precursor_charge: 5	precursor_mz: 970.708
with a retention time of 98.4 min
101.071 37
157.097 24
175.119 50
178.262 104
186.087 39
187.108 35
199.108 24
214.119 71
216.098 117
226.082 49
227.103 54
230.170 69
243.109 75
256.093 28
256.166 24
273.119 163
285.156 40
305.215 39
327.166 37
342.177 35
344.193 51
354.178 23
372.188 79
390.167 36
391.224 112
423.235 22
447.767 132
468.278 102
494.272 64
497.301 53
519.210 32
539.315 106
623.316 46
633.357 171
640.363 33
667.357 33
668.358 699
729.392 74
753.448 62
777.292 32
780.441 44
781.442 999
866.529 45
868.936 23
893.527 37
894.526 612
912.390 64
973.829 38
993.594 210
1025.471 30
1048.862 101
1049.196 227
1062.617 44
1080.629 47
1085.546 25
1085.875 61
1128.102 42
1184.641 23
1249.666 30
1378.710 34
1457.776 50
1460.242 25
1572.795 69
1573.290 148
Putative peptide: [TMTpro]-YAELLVSQGVVNQPEYEEEISK[TMTpro]YDK[TMTpro]IC[Carbamidomethyl]EEAFTR
Chance of being right: 0.99
Modifications: a TMTpro tag on the N-terminus, a TMTpro tag on K22, a TMTpro tag on K25 and carbamidomethylation on C27
Formula: C198[13C]21H341N45[15N]6O69S
Monoisotopic mass: 4848.4990 Da
Cleavages seen: 18 of 32
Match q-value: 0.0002
Protein: 2-oxoglutarate dehydrogenase complex component E1 (Ogdh, Q60597)
What each peak is:
mz,ion
101.07,imm Q
157.10,GV internal
175.12,y1
186.09,QG internal
187.11,VS internal
199.11,PE-CO internal
214.12,VN internal
216.10,SQ internal
227.10,PE internal
243.11,NQ internal
256.17,GVV internal
273.12,SQG internal
285.16,QGV internal
305.22,whole tag
342.18,VNQ internal
372.19,VSQG internal
390.17,PEY internal
423.24,y3
468.28,b1
494.27,y4
519.21,PEYE internal
539.32,b2
623.32,y5
640.36,a3
668.36,b3
729.39,y9^2
753.45,a4
777.29,PEYEEE internal
781.44,b4
866.53,a5
894.53,b5
912.39,y7
993.59,b6
1025.47,y8
1048.86,y20^3
1049.20,y20^3+i
1062.62,b7-H2O
1080.63,b7
1128.10,y13^2
1184.64,y14^2
1457.78,y9
1572.80,y10

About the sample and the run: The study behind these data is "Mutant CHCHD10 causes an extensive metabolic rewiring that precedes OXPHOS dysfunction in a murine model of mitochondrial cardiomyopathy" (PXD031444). Sampled organism(s): Mus musculus. Experimental condition: material: heart. Cleaved with trypsin. Which instrument and fragmentation? Orbitrap Fusion Lumos and HCD.